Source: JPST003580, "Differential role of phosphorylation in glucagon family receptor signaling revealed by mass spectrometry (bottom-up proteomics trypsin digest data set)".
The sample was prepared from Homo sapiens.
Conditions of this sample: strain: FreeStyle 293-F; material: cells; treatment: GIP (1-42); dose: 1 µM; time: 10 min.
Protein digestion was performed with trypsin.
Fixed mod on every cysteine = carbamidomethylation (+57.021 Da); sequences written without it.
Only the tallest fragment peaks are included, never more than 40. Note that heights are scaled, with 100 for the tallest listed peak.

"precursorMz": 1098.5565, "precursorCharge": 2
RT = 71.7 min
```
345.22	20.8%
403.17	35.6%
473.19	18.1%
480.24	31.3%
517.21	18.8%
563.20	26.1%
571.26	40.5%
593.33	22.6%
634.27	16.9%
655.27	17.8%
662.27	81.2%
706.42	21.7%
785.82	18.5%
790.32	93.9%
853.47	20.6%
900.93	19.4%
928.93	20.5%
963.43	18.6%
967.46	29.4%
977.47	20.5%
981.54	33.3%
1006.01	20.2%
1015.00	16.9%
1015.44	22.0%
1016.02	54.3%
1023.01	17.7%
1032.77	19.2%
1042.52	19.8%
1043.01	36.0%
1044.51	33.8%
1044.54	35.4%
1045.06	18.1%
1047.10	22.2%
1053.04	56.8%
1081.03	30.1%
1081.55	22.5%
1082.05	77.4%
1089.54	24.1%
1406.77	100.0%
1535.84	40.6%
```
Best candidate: CIECVQPQSLQFIIDAFK
Confidence in the match: good
Formula: C98H154N24O29S2 | Precursor mass error: +10.4 ppm | Residues the ladder does not order: C1-E3, P7-Q8, S9-L10, D15-K18
Fragment annotation:
480.24: y4
593.33: y5 +I
706.42: y6 +I
853.47: y7 +F
981.54: y8 +Q
1406.77: y12
403.17: b3 +CIE
563.20: b4 +C
662.27: b5 +V
790.32: b6 +Q
1015.44: b8 +PQ
634.27: a5
1089.54: prec-H2O++
517.21: ECVQ internal